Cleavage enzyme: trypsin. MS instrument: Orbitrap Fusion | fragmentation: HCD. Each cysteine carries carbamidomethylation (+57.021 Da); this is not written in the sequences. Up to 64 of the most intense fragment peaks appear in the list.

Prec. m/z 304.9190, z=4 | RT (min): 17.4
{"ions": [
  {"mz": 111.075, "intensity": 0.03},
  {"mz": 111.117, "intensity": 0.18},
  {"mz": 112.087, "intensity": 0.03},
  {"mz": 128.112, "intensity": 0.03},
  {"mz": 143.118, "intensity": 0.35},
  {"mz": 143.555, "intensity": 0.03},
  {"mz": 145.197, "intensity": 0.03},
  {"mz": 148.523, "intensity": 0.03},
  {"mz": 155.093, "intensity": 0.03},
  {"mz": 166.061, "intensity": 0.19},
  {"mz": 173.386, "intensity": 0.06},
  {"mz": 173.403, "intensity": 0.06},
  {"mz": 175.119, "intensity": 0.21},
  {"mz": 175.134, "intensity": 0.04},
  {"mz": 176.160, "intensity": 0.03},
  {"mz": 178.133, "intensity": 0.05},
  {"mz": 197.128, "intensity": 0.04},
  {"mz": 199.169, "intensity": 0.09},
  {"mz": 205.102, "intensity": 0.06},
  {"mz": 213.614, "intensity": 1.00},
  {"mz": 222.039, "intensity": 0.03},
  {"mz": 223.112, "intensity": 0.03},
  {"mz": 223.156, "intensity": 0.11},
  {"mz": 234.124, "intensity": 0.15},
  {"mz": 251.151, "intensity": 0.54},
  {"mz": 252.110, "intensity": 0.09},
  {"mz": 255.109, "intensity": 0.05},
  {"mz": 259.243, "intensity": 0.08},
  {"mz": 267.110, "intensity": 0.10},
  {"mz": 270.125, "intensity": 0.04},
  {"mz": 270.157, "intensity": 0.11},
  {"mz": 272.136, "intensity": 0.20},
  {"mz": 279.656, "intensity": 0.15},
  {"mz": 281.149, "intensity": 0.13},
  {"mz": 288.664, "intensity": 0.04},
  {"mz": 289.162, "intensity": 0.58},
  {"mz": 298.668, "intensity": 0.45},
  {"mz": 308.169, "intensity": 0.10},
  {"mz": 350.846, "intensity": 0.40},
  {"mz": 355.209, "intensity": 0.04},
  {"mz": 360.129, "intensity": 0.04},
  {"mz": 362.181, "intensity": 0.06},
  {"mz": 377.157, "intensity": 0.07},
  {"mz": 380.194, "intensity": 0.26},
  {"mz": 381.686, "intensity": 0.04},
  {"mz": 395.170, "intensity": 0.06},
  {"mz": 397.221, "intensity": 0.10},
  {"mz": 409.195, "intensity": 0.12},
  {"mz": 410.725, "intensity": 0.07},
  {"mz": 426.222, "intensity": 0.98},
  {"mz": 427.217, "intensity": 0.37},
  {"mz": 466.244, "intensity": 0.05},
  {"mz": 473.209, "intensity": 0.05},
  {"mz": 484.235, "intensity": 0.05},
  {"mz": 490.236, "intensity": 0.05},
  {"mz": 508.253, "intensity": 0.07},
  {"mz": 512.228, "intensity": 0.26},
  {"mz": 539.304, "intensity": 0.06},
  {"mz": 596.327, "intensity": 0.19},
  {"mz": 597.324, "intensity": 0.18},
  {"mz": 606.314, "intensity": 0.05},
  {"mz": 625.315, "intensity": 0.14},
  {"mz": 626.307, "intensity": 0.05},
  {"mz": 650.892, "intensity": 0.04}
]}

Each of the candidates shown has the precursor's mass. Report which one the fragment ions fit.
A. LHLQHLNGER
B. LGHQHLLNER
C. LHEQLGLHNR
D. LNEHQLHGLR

C, namely LHEQLGLHNR. Number of matched b and y ions: 3 for A, 2 for B, 12 for C and 1 for D.

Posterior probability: 99%
What each peak is: imm. R-NH3 = 112.087, y1 = 175.119, y3-NH3^2+ = 205.102, y3^2+ = 213.614, a2 = 223.156, b2 = 251.151, int. HN = 252.110, int. HE = 267.110, y4^2+ = 270.157, y2-NH3 = 272.136, y2 = 289.162, y5^2+ = 298.668, y6^2+ = 355.209, b3-H2O = 362.181, int. HEQ-H2O = 377.157, b3 = 380.194, int. HEQ = 395.170, y3-NH3 = 409.195, y7-NH3^2+ = 410.725, y3 = 426.222, b4 = 508.253, y4 = 539.304, y5 = 596.327